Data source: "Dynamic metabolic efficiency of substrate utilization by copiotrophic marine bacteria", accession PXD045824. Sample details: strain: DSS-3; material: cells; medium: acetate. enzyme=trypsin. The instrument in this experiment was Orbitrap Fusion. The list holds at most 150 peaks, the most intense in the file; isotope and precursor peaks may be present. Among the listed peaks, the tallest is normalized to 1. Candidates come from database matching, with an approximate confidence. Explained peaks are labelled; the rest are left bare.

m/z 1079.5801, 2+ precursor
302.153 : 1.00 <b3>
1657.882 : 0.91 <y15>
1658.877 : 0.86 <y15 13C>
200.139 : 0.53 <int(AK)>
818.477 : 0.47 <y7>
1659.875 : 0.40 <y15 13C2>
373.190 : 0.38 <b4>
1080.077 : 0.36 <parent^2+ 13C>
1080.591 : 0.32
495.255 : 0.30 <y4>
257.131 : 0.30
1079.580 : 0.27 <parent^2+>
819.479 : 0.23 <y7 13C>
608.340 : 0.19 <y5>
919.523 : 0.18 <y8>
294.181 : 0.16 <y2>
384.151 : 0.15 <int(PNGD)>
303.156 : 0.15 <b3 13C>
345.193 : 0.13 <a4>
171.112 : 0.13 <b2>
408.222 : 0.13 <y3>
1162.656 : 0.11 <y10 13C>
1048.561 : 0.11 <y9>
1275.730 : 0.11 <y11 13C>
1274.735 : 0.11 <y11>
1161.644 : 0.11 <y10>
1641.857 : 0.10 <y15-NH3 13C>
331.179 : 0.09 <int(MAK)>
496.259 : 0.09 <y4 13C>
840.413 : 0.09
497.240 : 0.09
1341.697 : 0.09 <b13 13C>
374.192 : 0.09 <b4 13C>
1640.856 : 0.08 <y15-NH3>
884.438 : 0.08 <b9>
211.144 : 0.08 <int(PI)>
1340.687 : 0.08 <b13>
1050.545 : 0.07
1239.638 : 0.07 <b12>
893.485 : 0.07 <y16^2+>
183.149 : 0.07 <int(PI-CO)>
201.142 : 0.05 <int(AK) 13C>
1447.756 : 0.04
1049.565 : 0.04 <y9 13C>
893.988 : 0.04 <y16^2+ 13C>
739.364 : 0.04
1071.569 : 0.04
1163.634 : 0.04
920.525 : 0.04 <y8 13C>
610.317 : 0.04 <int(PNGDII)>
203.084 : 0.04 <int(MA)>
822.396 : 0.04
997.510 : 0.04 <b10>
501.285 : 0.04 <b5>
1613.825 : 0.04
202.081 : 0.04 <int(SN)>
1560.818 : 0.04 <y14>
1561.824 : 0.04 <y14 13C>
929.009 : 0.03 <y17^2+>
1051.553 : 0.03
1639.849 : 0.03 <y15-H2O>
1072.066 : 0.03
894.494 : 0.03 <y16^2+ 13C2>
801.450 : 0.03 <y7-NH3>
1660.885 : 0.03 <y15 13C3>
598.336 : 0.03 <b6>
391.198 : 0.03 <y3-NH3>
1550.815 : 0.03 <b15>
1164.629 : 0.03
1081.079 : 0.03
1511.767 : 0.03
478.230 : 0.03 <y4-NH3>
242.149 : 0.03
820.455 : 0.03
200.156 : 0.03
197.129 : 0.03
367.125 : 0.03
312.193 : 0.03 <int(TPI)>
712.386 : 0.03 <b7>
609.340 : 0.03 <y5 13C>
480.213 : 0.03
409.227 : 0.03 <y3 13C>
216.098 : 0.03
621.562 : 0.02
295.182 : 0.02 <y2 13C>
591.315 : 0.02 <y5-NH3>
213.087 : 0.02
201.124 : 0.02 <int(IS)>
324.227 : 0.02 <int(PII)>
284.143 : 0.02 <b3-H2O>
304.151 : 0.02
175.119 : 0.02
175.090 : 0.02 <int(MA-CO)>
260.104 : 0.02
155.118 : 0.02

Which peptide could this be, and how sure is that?
GLMAKPNGDIIETPIISNFK
Posterior probability: 0.99

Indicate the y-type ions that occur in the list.
y2, y3, y4, y5, y7, y8, y9, y10, y11, y14, y15, y16 and y17.

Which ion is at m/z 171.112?
m/z 171.112 is assigned as b2, that is, the first 2 residues (GL), charge 1+.

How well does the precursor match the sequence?
The computed m/z is 1079.5825; the error is therefore -2.2 ppm.